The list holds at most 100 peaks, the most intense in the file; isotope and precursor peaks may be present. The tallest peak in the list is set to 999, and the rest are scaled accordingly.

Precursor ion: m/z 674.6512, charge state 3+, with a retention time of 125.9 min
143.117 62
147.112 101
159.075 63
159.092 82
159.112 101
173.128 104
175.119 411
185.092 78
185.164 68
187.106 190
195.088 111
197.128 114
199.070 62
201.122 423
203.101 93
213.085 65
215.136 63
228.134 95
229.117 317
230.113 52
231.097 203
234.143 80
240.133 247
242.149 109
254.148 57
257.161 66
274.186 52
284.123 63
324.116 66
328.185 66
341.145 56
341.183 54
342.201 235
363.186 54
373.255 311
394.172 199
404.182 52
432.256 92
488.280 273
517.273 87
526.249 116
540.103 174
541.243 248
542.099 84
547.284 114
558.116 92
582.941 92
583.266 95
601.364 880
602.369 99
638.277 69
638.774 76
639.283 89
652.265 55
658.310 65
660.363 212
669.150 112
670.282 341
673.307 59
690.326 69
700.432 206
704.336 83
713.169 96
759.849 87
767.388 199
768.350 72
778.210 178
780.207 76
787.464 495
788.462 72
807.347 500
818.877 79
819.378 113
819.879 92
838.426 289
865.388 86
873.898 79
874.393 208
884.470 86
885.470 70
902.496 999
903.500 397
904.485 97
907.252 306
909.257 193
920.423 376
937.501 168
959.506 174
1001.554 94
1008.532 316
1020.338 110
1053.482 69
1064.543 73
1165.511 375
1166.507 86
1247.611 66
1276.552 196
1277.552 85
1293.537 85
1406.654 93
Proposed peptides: {"ASVQTELQNMLHEFC[+57.0215]SK": "very strong, 99%"}
Monoisotopic mass: 2020.9346 Da
Precursor error: -1.4 ppm
Intensity explained: 27%
What each peak is:
- 147.112: y1
- 159.075: b2
- 234.143: y2
- 240.133: b3-H2O
- 394.172: y3
- 404.182: y6²⁺
- 526.249: y8²⁺
- 541.243: y4
- 583.266: y9²⁺
- 638.277: y10-H2O²⁺
- 638.774: y10-NH3²⁺
- 652.265: y5-H2O
- 670.282: y5
- 759.849: y12-NH3²⁺
- 768.350: y12²⁺
- 807.347: y6
- 818.877: y13²⁺
- 819.378: y13²⁺ iso1
- 819.879: y13²⁺ iso2
- 873.898: y14-H2O²⁺
- 874.393: y14-NH3²⁺
- 920.423: y7
- 1165.511: y9
- 1166.507: y9 iso1
- 1276.552: y10-NH3
- 1277.552: y10-NH3 iso1
- 1406.654: y11
Another precursor seems to contribute: DLIAVAIQYSEK/2 at m/z 675.37, with b2 229.117, b3 342.201, y3 363.186, y6 767.388, y7 838.426, y8 937.501, y9 1008.532

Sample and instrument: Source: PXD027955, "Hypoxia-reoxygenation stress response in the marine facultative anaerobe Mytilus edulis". Origin (species): Mytilus edulis. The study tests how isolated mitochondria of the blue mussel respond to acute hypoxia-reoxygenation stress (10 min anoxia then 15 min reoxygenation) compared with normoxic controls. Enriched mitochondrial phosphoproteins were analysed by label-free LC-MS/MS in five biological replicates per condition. Sample conditions: material: digestive gland mitochondria; extract: phosphoprotein enrichment; treatment: hypoxia-reoxygenation (10 min anoxia, 15 min reoxygenation). Enzymatic digestion was performed using trypsin. Instrument | Q Exactive.